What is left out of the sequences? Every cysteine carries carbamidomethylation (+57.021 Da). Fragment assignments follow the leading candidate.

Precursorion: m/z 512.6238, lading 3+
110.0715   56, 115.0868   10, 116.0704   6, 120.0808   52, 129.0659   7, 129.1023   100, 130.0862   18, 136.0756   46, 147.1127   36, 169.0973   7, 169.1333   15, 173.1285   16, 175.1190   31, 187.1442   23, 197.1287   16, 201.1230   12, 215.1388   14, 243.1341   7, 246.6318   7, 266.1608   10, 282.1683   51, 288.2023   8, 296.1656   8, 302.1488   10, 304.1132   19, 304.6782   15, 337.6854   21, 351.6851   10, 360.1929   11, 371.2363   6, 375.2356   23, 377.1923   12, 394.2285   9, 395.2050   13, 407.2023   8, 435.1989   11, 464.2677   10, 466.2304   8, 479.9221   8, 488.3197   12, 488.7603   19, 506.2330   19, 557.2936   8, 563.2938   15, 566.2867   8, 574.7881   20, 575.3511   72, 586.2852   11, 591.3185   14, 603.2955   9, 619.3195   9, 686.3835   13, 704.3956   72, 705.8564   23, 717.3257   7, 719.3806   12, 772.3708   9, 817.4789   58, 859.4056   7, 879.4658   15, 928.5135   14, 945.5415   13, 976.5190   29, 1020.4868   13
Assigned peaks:
175.1190,y1
288.2023,y2
375.2356,y3
488.3197,y4
575.3511,y5
704.3956,y6
817.4789,y7
945.5415,y8
266.1608,b2
395.2050,b3
246.6318,b4++
591.3185,b5
296.1656,b5++
719.3806,b6
360.1929,b6++
686.3835,y6-H2O
928.5135,y8-NH3
464.2677,y8-H2O++
377.1923,b3-H2O
351.6851,b6-NH3++
110.0715,imm. H
Proposed peptide: HKEPVQLESLSIR
ID confidence: 99%
PTMs: none | Explained intensity: 38% | Bonds covered: 11 of 12 | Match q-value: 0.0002 | Observed mass: 1534.850 Da | Residues whose order the peaks leave open: H1-K2

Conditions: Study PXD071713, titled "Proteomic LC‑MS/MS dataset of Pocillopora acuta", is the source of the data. Sample from Pocillopora acuta. Sample conditions: material: whole larvae (pool of 10); time: stage 4 settler. Digested with trypsin. The measurements used Q Exactive HF as the mass spectrometer and HCD for fragmentation.